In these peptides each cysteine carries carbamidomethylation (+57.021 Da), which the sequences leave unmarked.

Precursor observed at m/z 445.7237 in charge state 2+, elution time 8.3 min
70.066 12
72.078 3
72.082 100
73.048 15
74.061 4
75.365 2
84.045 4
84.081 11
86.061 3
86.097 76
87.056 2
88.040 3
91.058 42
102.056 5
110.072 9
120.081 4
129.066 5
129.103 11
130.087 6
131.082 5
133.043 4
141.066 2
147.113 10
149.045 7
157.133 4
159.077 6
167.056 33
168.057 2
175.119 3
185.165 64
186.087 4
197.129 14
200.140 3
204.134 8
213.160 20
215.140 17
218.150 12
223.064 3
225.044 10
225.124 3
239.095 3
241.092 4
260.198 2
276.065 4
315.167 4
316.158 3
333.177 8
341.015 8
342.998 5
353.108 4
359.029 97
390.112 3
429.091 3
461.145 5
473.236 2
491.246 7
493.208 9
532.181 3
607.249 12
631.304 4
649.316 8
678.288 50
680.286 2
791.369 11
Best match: VLANCDAK
Assignment confidence: 0.99
Elemental formula: C36H63N11O13S | Mass error: +0.1 ppm | Cleavages seen: 7 of 7 | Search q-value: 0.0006 | Precursor neutral mass: 889.433 Da
Ion assignments:
immonium V: 72.082
immonium K-NH3: 84.081
immonium L/I: 86.097
immonium N: 87.056
immonium D: 88.040
y_1-H2O: 129.103
y_1-NH3: 130.087
immonium C(cam): 133.043
y_1: 147.113
a_2: 185.165
int. AN: 186.087
y_2-H2O: 200.140
b_2: 213.160
y_2: 218.150
int. CD: 276.065
y_3-H2O: 315.167
y_3: 333.177
int. ANCD: 461.145
y_4: 493.208
y_5: 607.249
y_6: 678.288
y_7: 791.369

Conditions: Cleaved with trypsin. The fragmentation method was HCD.